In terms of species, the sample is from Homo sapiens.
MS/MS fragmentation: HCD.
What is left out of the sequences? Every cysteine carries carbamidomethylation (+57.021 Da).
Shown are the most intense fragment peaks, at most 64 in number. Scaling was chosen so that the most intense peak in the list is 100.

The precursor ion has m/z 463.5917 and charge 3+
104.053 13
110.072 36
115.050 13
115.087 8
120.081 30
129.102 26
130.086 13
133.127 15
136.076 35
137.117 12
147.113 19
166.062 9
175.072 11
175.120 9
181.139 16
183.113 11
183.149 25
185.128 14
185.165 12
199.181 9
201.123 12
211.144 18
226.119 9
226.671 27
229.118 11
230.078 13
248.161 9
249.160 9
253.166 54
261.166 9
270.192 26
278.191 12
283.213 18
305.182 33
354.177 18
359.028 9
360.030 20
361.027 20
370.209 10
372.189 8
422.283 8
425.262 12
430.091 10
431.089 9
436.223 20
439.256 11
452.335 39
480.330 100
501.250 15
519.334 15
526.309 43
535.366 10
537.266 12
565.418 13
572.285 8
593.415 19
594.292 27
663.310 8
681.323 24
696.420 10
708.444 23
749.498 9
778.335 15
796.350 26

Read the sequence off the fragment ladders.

Precursor: m/z 463.5917; charge: 3+; neutral mass: 1387.753 Da.

With water plus a proton (19.018) as the starting point, the y ladder from the C-terminus reads:
y1 147.113: +128.095 = K
y2 248.161: +101.048 = T
y3 305.182: +57.021 = G
y4 436.223: +131.041 = M
y5 537.266: +101.043 = T
y6 594.292: +57.026 = G
y7 681.323: +87.031 = S
y8 796.350: +115.027 = D
Intact peptide (MH+) less the final y ion: 592.41 = an unresolved gap

b-ion series, N-terminus onward, starting at 1.007 (a proton):
b2 270.192: +269.185 = possibly L/I + R
b4 480.330: +210.138 = possibly L/I + P
b5 593.415: +113.085 = L/I
b6 708.444: +115.029 = D

So far the sequence reads [269.185][210.138]LDSGTMGTK, with masses in place of the unread parts. Read L as L or I.

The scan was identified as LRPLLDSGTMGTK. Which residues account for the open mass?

269.185: LR, 269.185 by calculation
210.138: PL, 210.137 by calculation
Peptide mass: 1387.749 Da (calculated).

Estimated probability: 0.99
Fragment assignments: Imm-M at 104.053, y1-H2O at 129.102, y1-NH3 at 130.086, y1 at 147.113, b3-H2O++ at 175.120, y2 at 248.161, b2-NH3 at 253.166, b2 at 270.192, y3 at 305.182, y4 at 436.223, int PLLD at 439.256, a4 at 452.335, b4 at 480.330, y5 at 537.266, a5 at 565.418, b5 at 593.415, y6 at 594.292, y7-H2O at 663.310, y7 at 681.323, b6 at 708.444, y8-H2O at 778.335, y8 at 796.350